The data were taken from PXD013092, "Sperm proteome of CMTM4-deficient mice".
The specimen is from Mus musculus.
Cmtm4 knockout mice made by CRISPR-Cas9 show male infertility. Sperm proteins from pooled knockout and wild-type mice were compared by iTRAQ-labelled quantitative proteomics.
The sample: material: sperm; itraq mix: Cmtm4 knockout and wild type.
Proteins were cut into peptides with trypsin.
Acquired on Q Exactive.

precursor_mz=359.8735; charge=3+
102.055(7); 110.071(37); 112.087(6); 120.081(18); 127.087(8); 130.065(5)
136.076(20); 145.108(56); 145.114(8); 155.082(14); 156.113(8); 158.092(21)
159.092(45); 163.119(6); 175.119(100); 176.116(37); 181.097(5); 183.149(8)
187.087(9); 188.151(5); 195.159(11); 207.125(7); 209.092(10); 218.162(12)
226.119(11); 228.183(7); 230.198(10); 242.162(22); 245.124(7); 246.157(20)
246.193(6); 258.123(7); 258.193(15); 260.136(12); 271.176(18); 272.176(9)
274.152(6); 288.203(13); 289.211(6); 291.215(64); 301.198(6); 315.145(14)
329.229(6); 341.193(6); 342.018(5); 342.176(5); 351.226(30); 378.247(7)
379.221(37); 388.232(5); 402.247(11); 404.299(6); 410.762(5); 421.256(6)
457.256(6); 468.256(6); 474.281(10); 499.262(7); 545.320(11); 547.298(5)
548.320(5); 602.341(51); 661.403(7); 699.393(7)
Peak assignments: 110.071 = Imm-H, 112.087 = Imm-R-NH3, 127.087 = int. PG-CO, 145.108 = tag ion, 155.082 = int. PG, 158.092 = y1-NH3+, 159.092 = Imm-W, 175.119 = y1+, 226.119 = int. PGA, 242.162 = b1+, 258.123 = int. AW, 271.176 = y2-NH3+, 288.203 = y2+, 315.145 = int. GAW, 351.226 = a2+, 379.221 = b2+, 457.256 = y3-NH3+, 474.281 = y3+, 545.320 = y4+, 602.341 = y5+, 699.393 = y6+
Best candidate: [iTRAQ4plex]-PHPGAWLR (almost certain)
Modifications: an iTRAQ 4-plex tag on the N-terminus; Molecular formula: C48[13C]3H76N15[15N]O10; Calculated monoisotopic mass: 1076.6001 Da; Precursor error: -1.4 ppm; Bond coverage: 7 of 7; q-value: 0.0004; Measured neutral mass: 1076.599 Da